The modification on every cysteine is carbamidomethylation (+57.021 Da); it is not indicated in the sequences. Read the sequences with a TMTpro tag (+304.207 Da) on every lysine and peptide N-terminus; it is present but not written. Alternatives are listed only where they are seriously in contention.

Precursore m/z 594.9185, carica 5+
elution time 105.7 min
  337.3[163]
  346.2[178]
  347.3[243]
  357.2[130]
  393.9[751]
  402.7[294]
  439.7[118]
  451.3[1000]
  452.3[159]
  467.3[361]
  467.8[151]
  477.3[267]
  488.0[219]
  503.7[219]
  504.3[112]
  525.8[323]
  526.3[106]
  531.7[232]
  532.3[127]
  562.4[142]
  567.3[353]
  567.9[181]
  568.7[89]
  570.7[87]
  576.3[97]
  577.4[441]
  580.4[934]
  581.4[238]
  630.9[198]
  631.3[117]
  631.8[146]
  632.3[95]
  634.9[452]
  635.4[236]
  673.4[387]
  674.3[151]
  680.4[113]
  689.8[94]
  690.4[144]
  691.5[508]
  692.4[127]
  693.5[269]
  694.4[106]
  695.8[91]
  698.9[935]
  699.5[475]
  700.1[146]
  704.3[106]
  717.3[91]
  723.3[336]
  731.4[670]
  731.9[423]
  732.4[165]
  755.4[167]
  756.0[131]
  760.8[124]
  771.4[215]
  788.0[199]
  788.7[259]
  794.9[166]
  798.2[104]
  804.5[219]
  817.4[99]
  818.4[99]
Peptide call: GDITLEEAEQALQDFQGQLEK
Posterior probability: 99%
Theoretical neutral mass: 2969.5479 Da
Precursor error: +2.8 ppm
Intensity explained: 45%
Bonds covered: 10 of 20
Precursor neutral mass: 2969.556 Da
Peaks accounted for:
451.3  y1
698.9  y9++
580.4  y2
731.4  b11++
691.5  b4
634.9  y8++
577.4  y7++
673.4  b4-H2O
693.5  y3
477.3  b2
581.4  y2 M+1
804.5  b5
788.0  b12++
452.3  y1 M+1
674.3  b4-H2O M+1
562.4  a3 or y2-H2O
692.4  b4 M+1
694.4  y3 M+1

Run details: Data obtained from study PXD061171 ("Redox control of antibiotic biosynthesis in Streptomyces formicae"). Biological source: Streptomyces formicae. The sample: material: whole-cell biomass; medium: SFM agar; time: 5 days growth. Proteins were subjected to digestion with trypsin. The instrument in this experiment was Orbitrap Eclipse; ions were fragmented by CID. Fragment masses are of low resolution, good to about 0.5 m/z.